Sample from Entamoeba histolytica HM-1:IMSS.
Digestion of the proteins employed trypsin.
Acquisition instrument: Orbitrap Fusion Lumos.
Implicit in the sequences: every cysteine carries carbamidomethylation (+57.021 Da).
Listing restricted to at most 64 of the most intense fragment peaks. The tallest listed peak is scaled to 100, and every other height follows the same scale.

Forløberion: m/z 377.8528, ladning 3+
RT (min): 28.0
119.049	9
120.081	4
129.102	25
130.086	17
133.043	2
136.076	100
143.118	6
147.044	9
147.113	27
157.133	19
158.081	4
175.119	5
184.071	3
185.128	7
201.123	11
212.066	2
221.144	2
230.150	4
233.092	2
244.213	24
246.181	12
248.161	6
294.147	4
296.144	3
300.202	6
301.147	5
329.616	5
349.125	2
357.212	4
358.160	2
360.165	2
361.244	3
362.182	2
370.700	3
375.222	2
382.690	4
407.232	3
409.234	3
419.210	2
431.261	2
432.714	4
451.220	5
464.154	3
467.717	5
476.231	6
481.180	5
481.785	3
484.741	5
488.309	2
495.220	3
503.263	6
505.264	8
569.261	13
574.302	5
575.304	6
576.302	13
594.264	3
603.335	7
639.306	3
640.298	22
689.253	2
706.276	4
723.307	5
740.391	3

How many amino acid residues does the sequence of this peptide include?
A total of 9 residues.

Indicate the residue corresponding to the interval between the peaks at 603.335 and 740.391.
Delta = 137.056; match: histidine (H) (residue mass 137.059).

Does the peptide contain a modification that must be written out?
No, there is none to report.

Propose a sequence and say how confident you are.
1. YNNHDIEVK, probability 99%

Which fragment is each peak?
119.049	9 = unknown
120.081	4 = unknown
129.102	25 = y(1)-18
130.086	17 = y(1)-17
133.043	2 = unknown
136.076	100 = Y immonium
143.118	6 = unknown
147.044	9 = unknown
147.113	27 = y(1)
157.133	19 = unknown
158.081	4 = unknown
175.119	5 = unknown
184.071	3 = unknown
185.128	7 = unknown
201.123	11 = unknown
212.066	2 = unknown
221.144	2 = unknown
230.150	4 = unknown
233.092	2 = unknown
244.213	24 = unknown
246.181	12 = y(2)
248.161	6 = unknown
294.147	4 = unknown
296.144	3 = unknown
300.202	6 = unknown
301.147	5 = unknown
329.616	5 = unknown
349.125	2 = unknown
357.212	4 = y(3)-18
358.160	2 = internal-DIE
360.165	2 = unknown
361.244	3 = unknown
362.182	2 = y(6)-17^2
370.700	3 = y(6)^2
375.222	2 = y(3)
382.690	4 = unknown
407.232	3 = unknown
409.234	3 = unknown
419.210	2 = y(7)-17^2
431.261	2 = unknown
432.714	4 = unknown
451.220	5 = unknown
464.154	3 = unknown
467.717	5 = unknown
476.231	6 = y(8)-17^2
481.180	5 = internal-NNHD
481.785	3 = unknown
484.741	5 = y(8)^2
488.309	2 = y(4)
495.220	3 = internal-HDIE
503.263	6 = unknown
505.264	8 = unknown
569.261	13 = unknown
574.302	5 = unknown
575.304	6 = unknown
576.302	13 = unknown
594.264	3 = unknown
603.335	7 = y(5)
639.306	3 = unknown
640.298	22 = unknown
689.253	2 = unknown
706.276	4 = unknown
723.307	5 = unknown
740.391	3 = y(6)

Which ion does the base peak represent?
The identity of the m/z 136.076 peak is Y immonium: the immonium ion of tyrosine.

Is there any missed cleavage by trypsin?
Missed cleavages: none.

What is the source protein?
Haloacid dehalogenase-like hydrolase (EHI_151930, C4LSN2), residues 201 to 209.

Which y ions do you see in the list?
y1, y2, y3, y4, y5, y6 and y8.